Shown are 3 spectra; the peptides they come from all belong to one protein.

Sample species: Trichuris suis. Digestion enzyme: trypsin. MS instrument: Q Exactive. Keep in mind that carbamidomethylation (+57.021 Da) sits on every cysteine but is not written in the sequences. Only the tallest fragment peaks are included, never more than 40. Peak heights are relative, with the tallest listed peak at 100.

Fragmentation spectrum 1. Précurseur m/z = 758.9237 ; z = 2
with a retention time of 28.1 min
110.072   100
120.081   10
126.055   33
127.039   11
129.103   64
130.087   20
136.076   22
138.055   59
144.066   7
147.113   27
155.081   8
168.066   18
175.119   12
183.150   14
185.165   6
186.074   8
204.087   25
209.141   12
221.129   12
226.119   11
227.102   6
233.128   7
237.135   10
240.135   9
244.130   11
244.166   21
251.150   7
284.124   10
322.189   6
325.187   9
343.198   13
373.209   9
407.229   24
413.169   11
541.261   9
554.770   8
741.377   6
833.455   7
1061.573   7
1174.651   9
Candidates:
  DKVIEVGQQIPYK, probability 0.99
Labelled peaks: 129.103 y1-18 | 130.087 y1-17 | 136.076 Y immonium | 147.113 y1 | 226.119 b2-18 | 227.102 b2-17 | 244.130 b2 | 325.187 b3-18 | 343.198 b3 | 407.229 y3 | 833.455 y7 | 1061.573 y9 | 1174.651 y10

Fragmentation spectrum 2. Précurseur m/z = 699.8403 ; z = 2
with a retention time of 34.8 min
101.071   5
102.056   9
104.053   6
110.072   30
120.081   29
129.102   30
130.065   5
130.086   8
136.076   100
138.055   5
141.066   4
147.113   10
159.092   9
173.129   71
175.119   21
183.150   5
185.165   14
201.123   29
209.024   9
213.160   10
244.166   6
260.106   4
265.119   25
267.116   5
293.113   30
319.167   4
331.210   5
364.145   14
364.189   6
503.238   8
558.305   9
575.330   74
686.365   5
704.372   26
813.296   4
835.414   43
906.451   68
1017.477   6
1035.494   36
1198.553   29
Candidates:
  SIYEAMEPFGVR, probability 0.99
Labelled peaks: 102.056 E immonium | 104.053 M immonium | 120.081 F immonium | 136.076 Y immonium | 173.129 a2 | 175.119 y1 | 201.123 b2 | 265.119 int YE-28 | 293.113 int YE | 331.210 y3 | 364.189 b3 | 558.305 y5-17 | 575.330 y5 | 686.365 y6-18 | 704.372 y6 | 835.414 y7 | 906.451 y8 | 1017.477 y9-18 | 1035.494 y9 | 1198.553 y10

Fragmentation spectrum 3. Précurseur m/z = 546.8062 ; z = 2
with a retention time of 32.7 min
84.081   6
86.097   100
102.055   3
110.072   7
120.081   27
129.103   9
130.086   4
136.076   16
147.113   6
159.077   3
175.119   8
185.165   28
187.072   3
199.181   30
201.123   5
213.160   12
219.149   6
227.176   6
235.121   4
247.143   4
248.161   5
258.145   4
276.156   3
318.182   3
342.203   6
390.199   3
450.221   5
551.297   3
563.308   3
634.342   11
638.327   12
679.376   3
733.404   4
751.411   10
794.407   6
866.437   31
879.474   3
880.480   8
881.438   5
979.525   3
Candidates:
  LIDISQTFR, probability 0.99
Labelled peaks: 86.097 L/I immonium | 120.081 F immonium | 175.119 y1 | 199.181 a2 | 201.123 int IS | 227.176 b2 | 342.203 b3 | 551.297 y4 | 638.327 y5 | 733.404 y6-18 | 751.411 y6 | 866.437 y7 | 979.525 y8
Another precursor seems to contribute: LVFVALSDTK (2+, m/z 546.82): 147.113 y1 | 213.160 b2 | 248.161 y2 | 450.221 y4 | 563.308 y5 | 634.342 y6 | 880.480 y8

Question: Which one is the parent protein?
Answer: Abnormal cell migration protein 18-like fibronectin type I domain-containing protein (M513_12537, A0A085LNQ7).

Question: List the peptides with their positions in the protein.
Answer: DKVIEVGQQIPYK (99-111), LIDISQTFR (216-224), SIYEAMEPFGVR (340-351).

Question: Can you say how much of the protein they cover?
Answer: Of 353 residues, they cover 34 (10%).